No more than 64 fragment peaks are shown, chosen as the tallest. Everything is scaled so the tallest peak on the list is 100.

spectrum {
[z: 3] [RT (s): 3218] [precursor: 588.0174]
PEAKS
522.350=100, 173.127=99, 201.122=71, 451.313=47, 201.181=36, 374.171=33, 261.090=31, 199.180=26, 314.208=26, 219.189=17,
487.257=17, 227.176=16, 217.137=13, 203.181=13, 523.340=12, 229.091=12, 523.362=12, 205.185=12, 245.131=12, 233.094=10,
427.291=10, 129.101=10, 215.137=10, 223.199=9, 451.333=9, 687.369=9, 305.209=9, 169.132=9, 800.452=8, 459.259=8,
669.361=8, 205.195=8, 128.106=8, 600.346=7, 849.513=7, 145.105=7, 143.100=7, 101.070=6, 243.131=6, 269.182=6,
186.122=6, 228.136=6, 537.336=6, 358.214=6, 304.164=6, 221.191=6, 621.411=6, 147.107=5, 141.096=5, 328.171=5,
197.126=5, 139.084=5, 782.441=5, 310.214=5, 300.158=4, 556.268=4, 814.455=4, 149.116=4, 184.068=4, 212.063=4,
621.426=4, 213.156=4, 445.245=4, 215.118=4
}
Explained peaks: 522.350 [y2], 173.127 [a2], 201.122 [b2], 451.313 [y1], 374.171 [internal IME], 261.090 [internal ME], 199.180 [internal LI-CO], 314.208 [b3], 487.257 [internal LIME], 227.176 [internal LI], 217.137 [internal IM-CO], 229.091 [internal NN], 245.131 [internal IM], 233.094 [internal ME-CO], 427.291 [b4], 215.137 [internal EL-CO], 687.369 [b6], 305.209 [intact tag], 800.452 [b7], 669.361 [b6-H2O], 849.513 [y5], 243.131 [internal EL], 358.214 [internal LIM], 782.441 [b7-H2O], 621.426 [y3]
Candidates:
#1 TVLIMELINNVAK[+304.2054] [0.99]
Calculated monoisotopic mass: 1761.0377 Da | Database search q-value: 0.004 | Order not fixed by the main ion series: T1-V2, M5-E6

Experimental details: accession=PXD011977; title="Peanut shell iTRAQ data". The biological source of the sample is Arachis hypogaea. Conditions of this sample: run type: fraction series; material: shell; extract: high-pH reversed-phase peptide fraction; itraq channels: mixed treatment conditions. Cleaved with trypsin. The measurements were made on TripleTOF 5600.